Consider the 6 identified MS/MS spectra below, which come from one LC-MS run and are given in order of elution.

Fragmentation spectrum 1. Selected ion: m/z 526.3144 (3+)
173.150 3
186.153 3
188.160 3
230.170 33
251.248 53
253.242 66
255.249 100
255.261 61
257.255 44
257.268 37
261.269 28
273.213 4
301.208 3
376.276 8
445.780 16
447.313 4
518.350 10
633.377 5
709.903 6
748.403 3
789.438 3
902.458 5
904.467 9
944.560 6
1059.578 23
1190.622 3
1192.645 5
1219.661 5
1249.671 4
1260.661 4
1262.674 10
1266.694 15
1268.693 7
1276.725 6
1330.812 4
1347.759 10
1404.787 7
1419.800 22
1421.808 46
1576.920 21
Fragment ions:
whole tag	230.170
b6	1059.578
precursor	1576.920
y3	518.350
y1	376.276
y8	1276.725
b5	944.560
y4	633.377
a1	273.213
y2	447.313
y5	748.403
b1	301.208
Peptide: (+229.16)-AGNK(+229.16)DDAAK(+229.16)
Conf.: strong, 90%
Monoisotopic mass: 1575.9189 Da; Residues the ladder does not order: G2-K4

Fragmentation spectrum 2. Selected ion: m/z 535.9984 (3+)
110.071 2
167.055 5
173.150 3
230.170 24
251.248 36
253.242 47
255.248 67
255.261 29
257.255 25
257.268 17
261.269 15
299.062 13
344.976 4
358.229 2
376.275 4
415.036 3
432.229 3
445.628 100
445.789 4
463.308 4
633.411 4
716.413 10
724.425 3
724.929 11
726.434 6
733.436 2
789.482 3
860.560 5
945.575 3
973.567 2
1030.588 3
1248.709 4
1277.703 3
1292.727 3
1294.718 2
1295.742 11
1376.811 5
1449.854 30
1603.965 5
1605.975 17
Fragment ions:
whole tag	230.170
precursor	1605.975
y2	463.308
y4	633.411
y1	376.275
a4	945.575
b5	1030.588
b1	358.229
b4	973.567
Peptide: (+229.16)-QK(+229.16)EEGLSK(+229.16)
Conf.: strong, 90%
Monoisotopic mass: 1604.9706 Da; Residues the ladder does not order: K2-E4

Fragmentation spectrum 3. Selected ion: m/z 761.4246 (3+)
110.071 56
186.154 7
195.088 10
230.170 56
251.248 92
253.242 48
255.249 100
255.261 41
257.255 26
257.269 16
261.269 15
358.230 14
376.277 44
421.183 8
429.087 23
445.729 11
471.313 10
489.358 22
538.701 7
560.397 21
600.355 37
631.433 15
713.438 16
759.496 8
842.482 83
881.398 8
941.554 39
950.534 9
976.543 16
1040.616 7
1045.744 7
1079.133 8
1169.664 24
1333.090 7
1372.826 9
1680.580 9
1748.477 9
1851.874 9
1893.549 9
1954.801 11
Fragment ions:
b5	842.482
whole tag	230.170
H immonium	110.071
y1	376.277
b6	941.554
b3	600.355
b8	1169.664
y2	489.358
y3	560.397
y7	976.543
b4	713.438
y4	631.433
b1	358.230
b2	471.313
internal-HG	195.088
y5	759.496
b7	1040.616
Peptide: (+229.16)-QIEIEVVEHGC(+57.02)QAALK(+229.16)
Conf.: very strong, 99%
Monoisotopic mass: 2281.2506 Da; Residues the ladder does not order: G10-C11

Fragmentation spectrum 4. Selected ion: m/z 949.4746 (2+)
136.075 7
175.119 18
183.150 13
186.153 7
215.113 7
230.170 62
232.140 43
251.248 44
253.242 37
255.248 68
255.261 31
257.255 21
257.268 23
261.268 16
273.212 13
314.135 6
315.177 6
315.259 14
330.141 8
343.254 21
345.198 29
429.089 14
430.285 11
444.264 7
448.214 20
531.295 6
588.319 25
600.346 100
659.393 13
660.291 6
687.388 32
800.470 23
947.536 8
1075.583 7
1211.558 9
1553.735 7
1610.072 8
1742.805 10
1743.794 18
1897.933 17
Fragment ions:
whole tag	230.170
y2	232.140
b5	687.388
b1	345.198
b4	588.319
b6	800.470
y4	448.214
y1	175.119
precursor	1897.933
a5	659.393
y10	1211.558
y3-NH3	330.141
b7	947.536
y14	1553.735
y2-NH3	215.113
b8	1075.583
b2	444.264
Y immonium	136.075
internal-PDT	314.135
y6	660.291
b3	531.295
Peptide: (+229.16)-DVSGVLFQYPDTDGR
Conf.: strong, 90%
Monoisotopic mass: 1896.9420 Da; Residues the ladder does not order: P10-D11, T12-D13

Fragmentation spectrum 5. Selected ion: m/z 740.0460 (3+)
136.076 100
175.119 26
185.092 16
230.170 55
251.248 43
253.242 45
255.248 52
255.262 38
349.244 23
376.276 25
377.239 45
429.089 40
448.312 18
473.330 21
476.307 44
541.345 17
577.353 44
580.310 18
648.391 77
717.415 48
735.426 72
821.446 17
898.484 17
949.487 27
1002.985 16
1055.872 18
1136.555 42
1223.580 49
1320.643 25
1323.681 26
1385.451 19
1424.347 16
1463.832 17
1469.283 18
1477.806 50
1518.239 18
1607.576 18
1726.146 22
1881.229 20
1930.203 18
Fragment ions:
Y immonium	136.076
b4	648.391
b5	735.426
whole tag	230.170
y10	1223.580
b5-H2O	717.415
b1	377.239
b3	577.353
b2	476.307
y9	1136.555
y1	175.119
y11	1320.643
a1	349.244
y4	580.310
a2	448.312
b6	898.484
y6	821.446
internal-PS	185.092
Peptide: (+229.16)-FVTASYPSGEEQLEYLR
Conf.: very strong, 99%
Monoisotopic mass: 2217.1157 Da; Residues the ladder does not order: G9-E11, Q12-L13, E14-L16

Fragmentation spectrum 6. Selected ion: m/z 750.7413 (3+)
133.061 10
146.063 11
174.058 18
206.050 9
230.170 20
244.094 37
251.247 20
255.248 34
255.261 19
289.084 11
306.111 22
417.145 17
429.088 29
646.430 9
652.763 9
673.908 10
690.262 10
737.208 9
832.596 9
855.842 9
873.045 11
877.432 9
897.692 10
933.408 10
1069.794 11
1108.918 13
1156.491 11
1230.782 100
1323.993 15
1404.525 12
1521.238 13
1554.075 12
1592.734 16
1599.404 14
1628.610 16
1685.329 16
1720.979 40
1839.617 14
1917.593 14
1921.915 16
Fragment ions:
y7	1230.782
y11	1720.979
whole tag	230.170
b1	174.058
b3	417.145
b2	289.084
a1	146.063
y3	832.596
Peptide: (+42.01)-MDQLFDLDPTEAVK(+229.16)K(+229.16)
Conf.: strong, 90%
Monoisotopic mass: 2249.2019 Da; Residues the ladder does not order: F5-D8, P9-A12, V13-K15

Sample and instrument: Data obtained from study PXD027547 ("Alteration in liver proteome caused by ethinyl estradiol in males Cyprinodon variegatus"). In terms of species, the sample is from Cyprinodon variegatus. Experimental condition: run type: fraction series; material: liver; sex: male; TMT mix: 5 ethinyl estradiol 100 ng/L pools and 5 solvent control (DMSO) pools; time: 7 days exposure. The enzyme used for digestion was trypsin. The instrument used was LTQ Orbitrap Elite.